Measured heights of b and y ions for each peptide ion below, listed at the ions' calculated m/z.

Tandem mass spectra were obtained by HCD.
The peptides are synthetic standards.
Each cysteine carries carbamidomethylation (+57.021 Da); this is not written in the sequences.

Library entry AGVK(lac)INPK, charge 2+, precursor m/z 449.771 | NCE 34
pk 129.066 10 b2 / pk 147.113 14 y1 / pk 228.134 8 b3 / pk 244.166 75 y2 / pk 336.208 13 y5(2+) / pk 358.208 43 y3 / pk 376.719 1 b7(2+) / pk 385.742 15 y6(2+)
pk 414.253 4 y7(2+) / pk 428.250 27 b4 / pk 471.293 44 y4 / pk 541.334 2 b5 / pk 655.377 2 b6 / pk 671.409 100 y5 / pk 770.477 14 y6 / pk 827.499 16 y7

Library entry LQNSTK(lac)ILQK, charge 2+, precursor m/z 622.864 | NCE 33
pk 147.113 32 y1 / pk 242.150 49 b2 / pk 275.171 12 y2 / pk 356.193 4 b3 / pk 388.255 26 y3 / pk 443.225 2 b4 / pk 501.340 18 y4 / pk 502.293 15 y8(2+)
pk 566.322 2 y9(2+) / pk 701.456 13 y5 / pk 744.389 3 b6 / pk 802.503 19 y6 / pk 857.473 3 b7 / pk 889.535 25 y7 / pk 1003.578 100 y8 / pk 1098.615 3 b9
pk 1131.637 2 y9

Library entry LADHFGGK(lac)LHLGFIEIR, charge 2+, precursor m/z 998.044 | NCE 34
pk 175.119 41 y1 / pk 288.203 41 y2 / pk 417.246 8 y3 / pk 437.214 28 b4 / pk 530.330 6 y4 / pk 584.283 17 b5 / pk 641.304 6 b6 / pk 677.398 5 y5
pk 698.326 5 b7 / pk 706.406 4 y12(2+) / pk 734.420 43 y6 / pk 779.941 17 y13(2+) / pk 847.504 25 y7 / pk 848.470 23 y14(2+) / pk 898.442 22 b8 / pk 905.984 8 y15(2+)
pk 941.502 6 y16(2+) / pk 984.562 49 y8 / pk 1011.526 11 b9 / pk 1097.647 31 y9 / pk 1148.585 12 b10 / pk 1261.669 6 b11 / pk 1297.763 9 y10 / pk 1354.784 22 y11
pk 1411.806 100 y12 / pk 1558.874 52 y13 / pk 1707.885 6 b15

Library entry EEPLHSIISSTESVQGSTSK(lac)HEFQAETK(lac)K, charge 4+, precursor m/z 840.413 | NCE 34
pk 147.113 33 y1 / pk 259.092 18 b2 / pk 347.229 31 y2 / pk 448.277 43 y3 / pk 503.764 7 b9(2+) / pk 577.319 16 y4 / pk 595.296 9 y9(2+) / pk 606.288 21 b5
pk 648.356 21 y5 / pk 679.336 7 y17(3+) / pk 693.320 21 b6 / pk 695.354 7 y10(2+) / pk 738.870 7 y11(2+) / pk 776.415 41 y6 / pk 789.394 40 y12(2+) / pk 806.404 30 b7
pk 832.910 17 y13(2+) / pk 861.421 100 y14(2+) / pk 919.488 34 b8 / pk 923.483 26 y7 / pk 925.450 37 y15(2+) / pk 974.984 12 y16(2+) / pk 1018.500 34 y17(2+) / pk 1052.526 27 y8
pk 1083.021 15 y18(2+) / pk 1093.552 12 b10 / pk 1189.585 43 y9 / pk 1476.733 16 y11 / pk 1721.834 13 y14

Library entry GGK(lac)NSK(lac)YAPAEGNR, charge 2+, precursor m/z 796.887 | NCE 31
pk 115.050 1 b2 / pk 175.119 14 y1 / pk 289.162 2 y2 / pk 315.166 57 b3 / pk 346.183 24 y3 / pk 429.209 8 b4 / pk 475.226 8 y4 / pk 516.241 11 b5
pk 539.270 1 y9(2+) / pk 546.263 6 y5 / pk 624.299 1 b11(2+) / pk 639.807 1 y11(2+) / pk 643.316 100 y6 / pk 714.353 62 y7 / pk 716.357 10 b6 / pk 877.416 58 y8
pk 879.421 8 b7 / pk 950.458 4 b8 / pk 1077.532 19 y9 / pk 1118.548 1 b10 / pk 1164.564 26 y10 / pk 1247.590 1 b11 / pk 1278.607 16 y11 / pk 1418.655 1 b13

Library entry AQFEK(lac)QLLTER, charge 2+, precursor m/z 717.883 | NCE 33
pk 175.119 44 y1 / pk 200.103 68 b2 / pk 304.162 11 y2 / pk 347.171 8 b3 / pk 405.209 35 y3 / pk 476.214 4 b4 / pk 480.280 6 y7(2+) / pk 518.293 34 y4
pk 618.335 5 y9(2+) / pk 631.377 37 y5 / pk 676.330 5 b5 / pk 759.436 43 y6 / pk 959.552 55 y7 / pk 1088.595 47 y8 / pk 1235.663 100 y9

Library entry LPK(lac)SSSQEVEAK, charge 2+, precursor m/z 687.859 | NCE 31
pk 147.113 29 y1 / pk 211.144 12 b2 / pk 218.150 23 y2 / pk 347.193 7 y3 / pk 400.711 1 b7(2+) / pk 411.260 19 b3 / pk 446.261 5 y4 / pk 498.292 4 b4
pk 514.767 3 b9(2+) / pk 582.791 1 y10(2+) / pk 585.324 1 b5 / pk 614.806 1 b11(2+) / pk 631.317 100 y11(2+) / pk 672.356 2 b6 / pk 790.394 4 y7 / pk 800.415 5 b7
pk 877.426 11 y8 / pk 1028.526 5 b9 / pk 1157.568 1 b10 / pk 1164.574 17 y10 / pk 1228.606 4 b11 / pk 1261.627 2 y11

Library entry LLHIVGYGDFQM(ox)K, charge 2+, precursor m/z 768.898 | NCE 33
pk 147.113 16 y1 / pk 227.175 3 b2 / pk 294.148 12 y2 / pk 364.234 100 b3 / pk 422.207 3 y3 / pk 477.318 21 b4 / pk 569.275 6 y4 / pk 576.387 10 b5
pk 655.814 7 y11(2+) / pk 741.324 7 y6 / pk 904.387 5 y7 / pk 961.408 25 y8 / pk 1060.477 33 y9 / pk 1173.561 11 y10 / pk 1243.647 4 b11

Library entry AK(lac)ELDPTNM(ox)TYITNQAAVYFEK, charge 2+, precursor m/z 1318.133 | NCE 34
pk 147.113 25 y1 / pk 272.160 100 b2 / pk 276.155 21 y2 / pk 401.203 61 b3 / pk 423.224 38 y3 / pk 586.287 75 y4 / pk 629.314 19 b5 / pk 685.356 29 y5
pk 756.393 20 y6 / pk 827.415 23 b7 / pk 827.430 23 y7 / pk 1170.579 28 y10